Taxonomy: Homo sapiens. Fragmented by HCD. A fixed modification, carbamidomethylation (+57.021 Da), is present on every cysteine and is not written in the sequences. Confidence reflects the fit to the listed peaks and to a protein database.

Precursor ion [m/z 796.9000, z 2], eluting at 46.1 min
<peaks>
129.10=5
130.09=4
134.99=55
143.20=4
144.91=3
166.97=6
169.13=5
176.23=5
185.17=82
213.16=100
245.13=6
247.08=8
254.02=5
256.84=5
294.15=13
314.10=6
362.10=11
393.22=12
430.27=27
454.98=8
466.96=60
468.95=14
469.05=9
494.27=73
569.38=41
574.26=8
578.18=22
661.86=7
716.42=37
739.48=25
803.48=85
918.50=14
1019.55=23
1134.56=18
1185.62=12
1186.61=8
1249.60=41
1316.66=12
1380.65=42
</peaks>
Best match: VLMDDTDPLVTVM[+15.9949]K, 0.99
Calculated monoisotopic mass: 1591.7837 Da
Intensity explained: 64%
Cleavages seen: 8 of 13
Protein: 26S proteasome regulatory subunit 4 (PSMC1, P62191)
Protein's organism: Homo sapiens
Observed mass: 1591.785 Da
Peak assignments: 213.16 (b2); 803.48 (y7); 185.17 (a2); 494.27 (y4); 1380.65 (y12); 1249.60 (y11); 430.27 (y4-64); 739.48 (y7-64); 1019.55 (y9); 918.50 (y8); 294.15 (y2); 393.22 (y3); 1316.66 (y12-64); 362.10 (internal-MDD); 247.08 (internal-MD); 574.26 (b5); 245.13 (internal-LM); 129.10 (y1-18); 130.09 (y1-17)